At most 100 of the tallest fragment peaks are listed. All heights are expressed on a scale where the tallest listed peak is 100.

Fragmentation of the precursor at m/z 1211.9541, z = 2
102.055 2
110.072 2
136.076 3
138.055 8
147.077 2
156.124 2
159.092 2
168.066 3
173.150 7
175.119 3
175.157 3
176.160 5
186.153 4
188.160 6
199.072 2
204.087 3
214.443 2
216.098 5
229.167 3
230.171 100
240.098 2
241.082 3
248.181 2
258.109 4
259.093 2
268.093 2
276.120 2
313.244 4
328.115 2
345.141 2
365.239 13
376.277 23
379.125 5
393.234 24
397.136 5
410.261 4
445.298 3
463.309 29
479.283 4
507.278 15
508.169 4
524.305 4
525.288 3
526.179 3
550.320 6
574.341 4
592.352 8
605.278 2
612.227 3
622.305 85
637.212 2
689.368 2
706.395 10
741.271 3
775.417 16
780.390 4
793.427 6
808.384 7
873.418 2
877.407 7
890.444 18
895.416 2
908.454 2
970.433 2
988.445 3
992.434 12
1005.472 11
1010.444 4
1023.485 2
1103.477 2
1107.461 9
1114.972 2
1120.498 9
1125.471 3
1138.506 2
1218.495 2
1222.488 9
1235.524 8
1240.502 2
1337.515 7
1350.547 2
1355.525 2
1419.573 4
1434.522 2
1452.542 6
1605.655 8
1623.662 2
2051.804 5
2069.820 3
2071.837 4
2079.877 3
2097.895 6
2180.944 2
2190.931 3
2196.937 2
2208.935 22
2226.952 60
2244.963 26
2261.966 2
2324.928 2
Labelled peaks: y(1) +K(tmt) (376.277) | y(2) +S (463.309) | y(3) +E (592.352) | y(4) +N (706.395) | b(1) +(tmt)-Y (393.234) | b(2) +N (507.278) | b(3) +D (622.305) | b(4) +W (808.384) | y(2)-18 (445.298) | y(3)-18 (574.341) | y(4)-17 (689.368) | y(5)-98 (775.417) | y(6)-98 (890.444) | y(7)-98 (1005.472) | y(8)-98 (1120.498) | y(9)-98 (1235.524) | y(10)-98 (1350.547) | b(3)-17 (605.278) | b(5)-98 (877.407) | b(6)-98 (992.434) | b(7)-98 (1107.461) | b(8)-98 (1222.488) | b(9)-98 (1337.515) | b(10)-98 (1452.542) | a(1) (365.239) | a(2) (479.283) | a(4) (780.390) | E immonium (102.055) | Y immonium (136.076) | W immonium (159.092) | tag ion (230.171)
Interpretation: (tmt)-YNDWS(ph)DDDDDS(ph)NESK(tmt) (prob. 0.99)
Mods: a TMT 6/10/11-plex tag on the N-terminus, phosphorylation on S5, phosphorylation on S11 and a TMT 6/10/11-plex tag on K15
Formula: C88[13C]8H139N21[15N]2O46P2
Share of listed intensity explained: 59%
Bond coverage: 8 of 14
Protein: Armadillo repeat-containing X-linked protein 3 (ARMCX3, Q9UH62)

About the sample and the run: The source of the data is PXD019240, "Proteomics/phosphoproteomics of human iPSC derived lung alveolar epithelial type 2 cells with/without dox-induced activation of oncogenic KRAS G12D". The sample material stems from Homo sapiens. Conditions of this sample: strain: iPSC line with NKX2-1 GFP and SFTPC tdTomato reporters; material: iPSC-derived alveolar epithelial type 2 cells; genotype: doxycycline-inducible KRAS G12D in AAVS1; extract: phosphopeptide enrichment; tmt mix: doxycycline vs vehicle. For digestion, trypsin was used. Acquired on Q Exactive HF-X. Peaks come from MaxQuant's processed lists, in which most multiply charged fragments are given as 1+.